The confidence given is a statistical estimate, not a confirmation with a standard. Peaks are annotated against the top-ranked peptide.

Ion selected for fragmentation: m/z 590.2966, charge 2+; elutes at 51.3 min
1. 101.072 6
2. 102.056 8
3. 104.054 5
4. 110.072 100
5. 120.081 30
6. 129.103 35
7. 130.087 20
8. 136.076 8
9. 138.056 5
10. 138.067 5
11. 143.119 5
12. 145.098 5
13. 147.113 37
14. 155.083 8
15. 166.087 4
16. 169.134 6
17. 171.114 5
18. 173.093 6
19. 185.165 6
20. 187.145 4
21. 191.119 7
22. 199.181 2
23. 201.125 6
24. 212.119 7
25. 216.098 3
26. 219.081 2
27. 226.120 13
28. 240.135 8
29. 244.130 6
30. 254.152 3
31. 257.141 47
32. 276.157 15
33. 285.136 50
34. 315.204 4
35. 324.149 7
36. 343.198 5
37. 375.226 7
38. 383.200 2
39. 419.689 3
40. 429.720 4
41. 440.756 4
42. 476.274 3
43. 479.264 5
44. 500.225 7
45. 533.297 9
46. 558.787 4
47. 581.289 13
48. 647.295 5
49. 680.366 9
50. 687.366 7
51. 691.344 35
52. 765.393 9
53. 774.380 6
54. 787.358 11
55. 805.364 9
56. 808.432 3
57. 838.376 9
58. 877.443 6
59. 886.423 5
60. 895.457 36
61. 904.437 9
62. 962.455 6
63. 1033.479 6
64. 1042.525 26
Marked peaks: 147.113 y(1) | 276.157 y(2) | 375.226 y(3) | 476.274 y(4) | 533.297 y(5) | 680.366 y(6) | 808.432 y(7) | 895.457 y(8) | 1042.525 y(9) | 285.136 b(2) | 500.225 b(4) | 647.295 b(5) | 324.149 b(5)++ | 805.364 b(7) | 904.437 b(8) | 1033.479 b(9) | 129.103 y(1)-H2O | 130.087 y(1)-NH3 | 877.443 y(8)-H2O | 787.358 b(7)-H2O | 886.423 b(8)-H2O | 257.141 a(2) | 581.289 precursor-H2O++ | 201.125 int(TV) | 216.098 int(SQ) | 101.072 imm(Q) | 102.056 imm(E) | 110.072 imm(H) | 120.081 imm(F)
Top hit: HFSQFGTVEK
Confidence: near certain, 99%
Calculated monoisotopic mass: 1178.5720 Da
Precursor error: +5.6 ppm
Backbone bonds with an ion: 9 of 9

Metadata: Sample: Homo sapiens. Conditions of this sample: method: Q Exactive, LC-MS/MS. Fragmentation | HCD.